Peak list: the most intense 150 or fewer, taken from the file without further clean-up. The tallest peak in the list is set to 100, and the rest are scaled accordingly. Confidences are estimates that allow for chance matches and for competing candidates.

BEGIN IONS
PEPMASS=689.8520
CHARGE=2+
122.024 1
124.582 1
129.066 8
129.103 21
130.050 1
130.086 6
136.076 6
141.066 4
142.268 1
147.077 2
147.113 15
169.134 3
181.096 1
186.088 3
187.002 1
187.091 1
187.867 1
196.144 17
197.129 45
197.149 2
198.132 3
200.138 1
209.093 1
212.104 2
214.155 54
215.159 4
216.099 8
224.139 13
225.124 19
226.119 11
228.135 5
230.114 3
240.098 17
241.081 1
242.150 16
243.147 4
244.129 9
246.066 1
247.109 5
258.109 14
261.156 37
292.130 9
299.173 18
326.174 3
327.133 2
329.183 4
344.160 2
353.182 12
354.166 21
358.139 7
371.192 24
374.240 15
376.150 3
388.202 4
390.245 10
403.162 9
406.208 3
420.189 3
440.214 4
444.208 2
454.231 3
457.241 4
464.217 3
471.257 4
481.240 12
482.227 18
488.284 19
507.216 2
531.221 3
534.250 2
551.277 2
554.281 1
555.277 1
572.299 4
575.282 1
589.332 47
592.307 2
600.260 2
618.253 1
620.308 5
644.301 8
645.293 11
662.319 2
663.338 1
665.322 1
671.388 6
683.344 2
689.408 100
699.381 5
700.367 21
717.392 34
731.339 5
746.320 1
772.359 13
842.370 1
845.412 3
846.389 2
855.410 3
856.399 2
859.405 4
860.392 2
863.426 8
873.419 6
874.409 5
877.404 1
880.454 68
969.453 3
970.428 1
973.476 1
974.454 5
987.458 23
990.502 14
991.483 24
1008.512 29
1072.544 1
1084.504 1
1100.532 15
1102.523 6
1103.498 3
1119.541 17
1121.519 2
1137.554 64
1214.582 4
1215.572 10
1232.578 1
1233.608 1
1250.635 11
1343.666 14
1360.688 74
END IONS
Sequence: QLEQYQTNLNK (99%)
Monoisotopic mass: 1377.6888 Da
Cleavages seen: 10 of 10
Measured neutral mass: 1377.689 Da
Order not fixed by the main ion series: none
Explained peaks:
ion	m/z
y1-H2O	129.103
y1-NH3	130.086
imm. Y	136.076
y1	147.113
int NL-CO	200.138
int QT-H2O	212.104
a2	214.155
a2 13C	215.159
int TN	216.099
b2-H2O	224.139
b2-NH3	225.124
int NL	228.135
int QT	230.114
int EQ-H2O	240.098
b2	242.150
y2-H2O	243.147
y2-NH3	244.129
int EQ	258.109
y2	261.156
int QY	292.130
int TNL	329.183
int QTN	344.160
b3-H2O	353.182
b3-NH3	354.166
b3	371.192
y3	374.240
int QYQ	420.189
int QTNL	457.241
y4-NH3	471.257
b4-H2O	481.240
b4-NH3	482.227
y4	488.284
y5-NH3	572.299
y5	589.332
b5-H2O	644.301
b5-NH3	645.293
b5	662.319
y6-H2O	699.381
y6-NH3	700.367
y6	717.392
b6-H2O	772.359
y7-NH3	863.426
b7-H2O	873.419
y7	880.454
b8-H2O	987.458
y8-H2O	990.502
y8-NH3	991.483
y8	1008.512
b9-H2O	1100.532
y9-H2O	1119.541
y9	1137.554
b10-H2O	1214.582
b10-NH3	1215.572
y10-NH3	1233.608
y10	1250.635

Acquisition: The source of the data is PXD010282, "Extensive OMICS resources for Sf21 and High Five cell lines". The study's record names Spodoptera frugiperda and Trichoplusia ni. The sample: strain: High Five; material: cells; extract: tryptic peptides, high pH reversed-phase prefractionated; method: MaxQuant Andromeda peak list, HCD FTMS. Proteins were proteolysed with trypsin. Note that fragments of known charge are reported as if singly charged.